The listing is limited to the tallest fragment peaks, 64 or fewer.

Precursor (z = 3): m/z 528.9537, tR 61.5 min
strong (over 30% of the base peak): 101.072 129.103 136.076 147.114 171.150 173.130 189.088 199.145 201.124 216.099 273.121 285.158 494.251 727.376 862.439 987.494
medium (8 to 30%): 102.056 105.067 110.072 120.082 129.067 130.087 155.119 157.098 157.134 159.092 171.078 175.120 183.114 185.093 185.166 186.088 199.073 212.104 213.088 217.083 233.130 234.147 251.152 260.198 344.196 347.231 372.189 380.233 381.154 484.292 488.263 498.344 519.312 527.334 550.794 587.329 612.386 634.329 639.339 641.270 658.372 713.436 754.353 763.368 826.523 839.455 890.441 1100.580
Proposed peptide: LSQGVLPYNEHLSK, probability 0.99
Formula: C71H113N19O22
Precursor mass error: +5.4 ppm
Explained intensity: 51%
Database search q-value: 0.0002
Protein's organism: Candida albicans
Observed mass: 1583.839 Da
Peak identities:
Imm-Q 101.072
Imm-E 102.056
Imm-H 110.072
y1-H2O 129.103
y1-NH3 130.087
Imm-Y 136.076
y1 147.114
a2 173.130
b2-H2O 183.114
b2 201.124
y2 234.147
int(SQG) 273.121
int(QGV) 285.158
y3 347.231
int(SQGV) 372.189
int(NEH) 381.154
y4 484.292
y8(2+) 494.251
y9(2+) 550.794
int(PYNEH) 641.270
y6 727.376
int(PYNEHL) 754.353
y7 890.441
y8 987.494
y9 1100.580

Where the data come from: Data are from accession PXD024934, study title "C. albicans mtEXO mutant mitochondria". Organism of origin: Candida albicans. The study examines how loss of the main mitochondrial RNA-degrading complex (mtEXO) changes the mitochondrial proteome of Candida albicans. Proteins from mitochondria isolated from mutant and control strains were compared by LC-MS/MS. The sample: material: isolated mitochondria; extract: FASP trypsin digest. The protease used was trypsin. Acquired on LTQ Orbitrap Elite with HCD.